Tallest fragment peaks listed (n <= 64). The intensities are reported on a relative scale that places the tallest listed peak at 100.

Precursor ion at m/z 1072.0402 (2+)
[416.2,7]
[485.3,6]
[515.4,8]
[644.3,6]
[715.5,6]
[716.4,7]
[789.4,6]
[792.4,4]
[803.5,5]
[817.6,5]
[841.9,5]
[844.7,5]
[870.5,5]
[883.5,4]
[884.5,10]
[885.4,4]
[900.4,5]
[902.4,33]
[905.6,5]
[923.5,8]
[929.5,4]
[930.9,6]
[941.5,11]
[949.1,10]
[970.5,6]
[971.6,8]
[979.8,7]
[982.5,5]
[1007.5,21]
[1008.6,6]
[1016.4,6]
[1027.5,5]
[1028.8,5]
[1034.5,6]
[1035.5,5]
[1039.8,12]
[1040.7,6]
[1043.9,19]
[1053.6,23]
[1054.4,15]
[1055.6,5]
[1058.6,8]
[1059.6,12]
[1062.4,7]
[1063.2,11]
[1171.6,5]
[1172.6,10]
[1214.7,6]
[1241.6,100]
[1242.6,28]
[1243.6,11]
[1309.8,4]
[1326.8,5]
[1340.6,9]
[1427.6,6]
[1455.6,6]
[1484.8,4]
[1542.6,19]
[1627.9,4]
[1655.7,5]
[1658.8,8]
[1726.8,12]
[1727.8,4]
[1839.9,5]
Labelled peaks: {"485.3": "y3 +YFR", "929.5": "y7", "1016.4": "y8 +S", "1241.6": "y10 +PQ", "1340.6": "y11 +V", "1455.6": "y12 +D", "1542.6": "y13 +S", "1655.7": "y14 +I", "949.1": "y16 2+ +IQ", "803.5": "b7", "902.4": "b8 +V", "1214.7": "b11 +PQS", "1658.8": "b15", "884.5": "b8-H2O", "982.5": "b9-NH3", "971.6": "a9", "1063.2": "precursor-H2O 2+", "1242.6": "y10 iso1"}
Candidates, best first:
1. FVIQISDVPQSSEDIYFR 0.99
PTMs: none
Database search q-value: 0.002
Cleavage: one end was not made by the enzyme
Stretches of unproven order: F1-V2, I3-Q4, P9-Q10, S12-I15, Y16-R18

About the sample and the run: The sample: run type: standard; material: synthetic tryptic peptide pool. MS/MS on Orbitrap Fusion ETD, fragmentation by CID. Fragment tolerance: 0.5 m/z. Origin: chemical peptide synthesis.